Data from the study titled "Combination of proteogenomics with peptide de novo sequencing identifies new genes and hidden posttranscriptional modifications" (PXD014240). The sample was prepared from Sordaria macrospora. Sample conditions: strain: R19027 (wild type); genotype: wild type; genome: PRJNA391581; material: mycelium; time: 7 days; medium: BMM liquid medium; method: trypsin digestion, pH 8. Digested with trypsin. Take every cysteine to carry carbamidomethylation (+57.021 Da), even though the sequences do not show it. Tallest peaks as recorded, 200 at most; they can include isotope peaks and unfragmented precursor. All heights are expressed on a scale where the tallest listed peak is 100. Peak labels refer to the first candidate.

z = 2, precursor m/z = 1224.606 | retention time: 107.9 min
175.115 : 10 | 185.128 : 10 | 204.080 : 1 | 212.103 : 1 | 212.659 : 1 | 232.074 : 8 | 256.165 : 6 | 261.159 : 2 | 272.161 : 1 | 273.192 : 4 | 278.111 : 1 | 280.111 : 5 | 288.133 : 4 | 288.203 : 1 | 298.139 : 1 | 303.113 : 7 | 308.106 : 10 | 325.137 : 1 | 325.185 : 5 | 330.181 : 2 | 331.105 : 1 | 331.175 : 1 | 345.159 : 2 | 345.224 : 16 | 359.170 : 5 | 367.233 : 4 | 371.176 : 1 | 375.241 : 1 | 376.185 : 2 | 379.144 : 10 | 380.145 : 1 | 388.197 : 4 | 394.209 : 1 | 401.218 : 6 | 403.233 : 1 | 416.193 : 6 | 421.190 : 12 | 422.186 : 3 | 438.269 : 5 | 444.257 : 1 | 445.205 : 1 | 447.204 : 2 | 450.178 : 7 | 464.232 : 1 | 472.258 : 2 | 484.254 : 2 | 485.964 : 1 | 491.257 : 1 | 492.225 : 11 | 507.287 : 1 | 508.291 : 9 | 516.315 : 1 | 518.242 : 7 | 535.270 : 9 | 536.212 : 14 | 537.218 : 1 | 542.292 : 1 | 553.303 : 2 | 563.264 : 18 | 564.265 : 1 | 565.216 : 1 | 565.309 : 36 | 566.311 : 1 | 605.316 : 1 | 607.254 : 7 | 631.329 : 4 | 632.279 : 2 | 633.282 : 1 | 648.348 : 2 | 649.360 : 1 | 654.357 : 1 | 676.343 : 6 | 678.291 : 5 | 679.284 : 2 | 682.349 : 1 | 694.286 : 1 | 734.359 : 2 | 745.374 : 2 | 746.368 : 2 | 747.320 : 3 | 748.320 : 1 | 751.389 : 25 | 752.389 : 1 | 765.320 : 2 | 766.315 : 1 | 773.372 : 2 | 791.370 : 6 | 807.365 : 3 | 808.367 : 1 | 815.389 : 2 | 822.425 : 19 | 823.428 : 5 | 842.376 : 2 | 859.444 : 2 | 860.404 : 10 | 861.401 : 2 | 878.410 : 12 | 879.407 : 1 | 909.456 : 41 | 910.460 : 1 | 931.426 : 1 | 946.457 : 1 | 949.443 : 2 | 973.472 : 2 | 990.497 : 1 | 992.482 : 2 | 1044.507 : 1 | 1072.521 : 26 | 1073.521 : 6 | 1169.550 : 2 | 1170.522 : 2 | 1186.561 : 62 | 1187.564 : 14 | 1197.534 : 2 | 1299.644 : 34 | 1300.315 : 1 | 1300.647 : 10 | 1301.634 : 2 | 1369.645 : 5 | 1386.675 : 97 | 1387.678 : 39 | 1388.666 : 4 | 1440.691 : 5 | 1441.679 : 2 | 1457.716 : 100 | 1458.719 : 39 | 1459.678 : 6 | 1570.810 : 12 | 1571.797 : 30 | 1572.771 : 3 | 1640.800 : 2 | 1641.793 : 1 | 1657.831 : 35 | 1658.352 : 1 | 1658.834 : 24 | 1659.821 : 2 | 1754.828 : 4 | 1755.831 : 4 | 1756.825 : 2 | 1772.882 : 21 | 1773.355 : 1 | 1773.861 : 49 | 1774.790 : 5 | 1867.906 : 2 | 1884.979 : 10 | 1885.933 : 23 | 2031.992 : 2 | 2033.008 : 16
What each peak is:
y2 +LR	288.203
y3 +G	345.224
y4 +Y	508.291
y5 +G	565.309
y6 +W	751.389
y7 +A	822.425
y8 +S	909.456
y9 +Y	1072.521
y10 +N	1186.561
y11 +L	1299.644
y12 +S	1386.675
y13 +A	1457.716
y14 +L	1570.810
y15 +S	1657.831
y17 +LD	1885.933
y18 +F	2033.008
b2 +LA	185.128
b3 +A	256.165
b4 +C	416.193
b5 +F	563.264
b6 +L	676.343
b7 +D	791.370
b8 +S	878.410
y4-NH3	491.257
y6-NH3	734.359
y12-NH3	1369.645
y13-NH3	1440.691
y15-NH3	1640.800
b9-H2O	973.472
b10-H2O	1044.507
a5	535.270
a6	648.348
int(AC-CO)	204.080
int(AC)	232.074
int(FL)	261.159
int(SLA)	272.161
int(NY)	278.111
int(CF-CO)	280.111
int(AAC)	303.113
int(CF)	308.106
int(FLD)	376.185
int(ACF)	379.144
int(CFL)	421.190
int(AACF)	450.178
int(ACFL)	492.225
int(ACF) iso1	380.145
b5 iso1	564.265
y5 iso1	566.311
y6 iso1	752.389
y7 iso1	823.428
b8 iso1	879.407
y8 iso1	910.460
y9 iso1	1073.521
y10 iso1	1187.564
y11 iso1	1300.647
y12 iso1	1387.678
y13 iso1	1458.719
y15-NH3 iso1	1641.793
y15 iso1	1658.834
Proposed sequence: LAACFLDSLASLNYSAWGYGLR, 99%
Modified residues: only the fixed ones
Chemical formula: C112H166N28O32S
Backbone bonds with an ion: 19 of 21
Precursor neutral mass: 2447.197 Da